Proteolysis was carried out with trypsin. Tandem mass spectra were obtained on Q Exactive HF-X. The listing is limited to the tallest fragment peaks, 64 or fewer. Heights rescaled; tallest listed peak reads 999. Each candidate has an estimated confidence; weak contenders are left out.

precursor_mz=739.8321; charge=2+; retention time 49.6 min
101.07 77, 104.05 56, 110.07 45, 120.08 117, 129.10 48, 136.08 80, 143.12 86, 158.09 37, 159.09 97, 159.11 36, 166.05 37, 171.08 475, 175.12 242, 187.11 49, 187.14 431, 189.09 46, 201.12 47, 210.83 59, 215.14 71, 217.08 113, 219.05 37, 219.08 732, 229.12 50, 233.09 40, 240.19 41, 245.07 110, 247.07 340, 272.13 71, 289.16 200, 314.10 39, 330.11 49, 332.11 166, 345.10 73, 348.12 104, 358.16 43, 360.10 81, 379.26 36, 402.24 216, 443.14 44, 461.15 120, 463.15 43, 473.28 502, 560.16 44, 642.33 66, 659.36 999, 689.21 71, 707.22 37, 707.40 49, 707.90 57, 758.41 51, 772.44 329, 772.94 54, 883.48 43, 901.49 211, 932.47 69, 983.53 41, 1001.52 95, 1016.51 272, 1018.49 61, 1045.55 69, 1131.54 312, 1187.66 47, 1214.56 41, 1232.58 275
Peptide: DMTDDEIWALNR (almost certain, 99%)
Formula: C62H95N17O23S; Precursor error: -0.7 ppm; Explained intensity: 70%; Bond coverage: 10 of 11
Fragment matches:
y1: 175.12
y2: 289.16
y3: 402.24
y4: 473.28
y5: 659.36
y6: 772.44
y7: 901.49
y8: 1016.51
y9: 1131.54
y10: 1232.58
b2: 247.07
b3: 348.12
b4: 463.15
b6: 707.22
y1-NH3: 158.09
y2-NH3: 272.13
y5-NH3: 642.33
y7-H2O: 883.48
b3-H2O: 330.11
b5-H2O: 560.16
b6-H2O: 689.21
a2: 219.08
int TD-CO: 189.09
int TD: 217.08
int MT: 233.09
int DE: 245.07
int TDD: 332.11
int DEI: 358.16
int DDE: 360.10
int TDDE: 461.15
imm M: 104.05
imm W: 159.09